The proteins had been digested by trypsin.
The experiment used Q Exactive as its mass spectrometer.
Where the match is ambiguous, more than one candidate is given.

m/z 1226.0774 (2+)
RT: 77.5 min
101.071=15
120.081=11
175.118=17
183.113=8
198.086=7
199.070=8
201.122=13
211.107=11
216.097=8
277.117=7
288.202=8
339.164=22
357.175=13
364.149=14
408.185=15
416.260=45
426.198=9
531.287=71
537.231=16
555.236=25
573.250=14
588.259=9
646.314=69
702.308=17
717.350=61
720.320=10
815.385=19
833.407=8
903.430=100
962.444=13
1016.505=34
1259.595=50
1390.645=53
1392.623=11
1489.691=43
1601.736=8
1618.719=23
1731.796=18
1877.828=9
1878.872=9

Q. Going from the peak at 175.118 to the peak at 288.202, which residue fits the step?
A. With a residue mass of 113.084, leucine or isoleucine (L/I) matches the gap of 113.084.

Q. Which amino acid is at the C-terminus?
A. R = arginine.

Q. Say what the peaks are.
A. y1 +R 175.118 | y2 +I 288.202 | y3 +Q 416.260 | y4 +D 531.287 | y5 +N(deam) 646.314 | y6 +A 717.350 | y7 +W 903.430 | y8 +I 1016.505 | y10 +NE 1259.595 | y11 +M 1390.645 | y12 +V 1489.691 | b3 +EVQ 357.175 | b5 +SE 573.250 | b6 +F 720.320 | b7 +I 833.407 | b8 +E 962.444 | y13-NH3 1601.736 | b2-H2O 211.107 | b3-H2O 339.164 | b4-H2O 426.198 | b5-H2O 555.236 | b6-H2O 702.308 | b7-H2O 815.385 | a2 201.122 | int(QS-H2O) 198.086 | int(QS) 216.097 | int(EF) 277.117 | int(SEF) 364.149 | immonium Q 101.071 | immonium F 120.081

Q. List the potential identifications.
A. EVQSEFIEVMNEIWAN(deam)DQIR
ID confidence: 0.99

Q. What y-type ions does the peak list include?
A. y1, y2, y3, y4, y5, y6, y7, y8, y10, y11 and y12.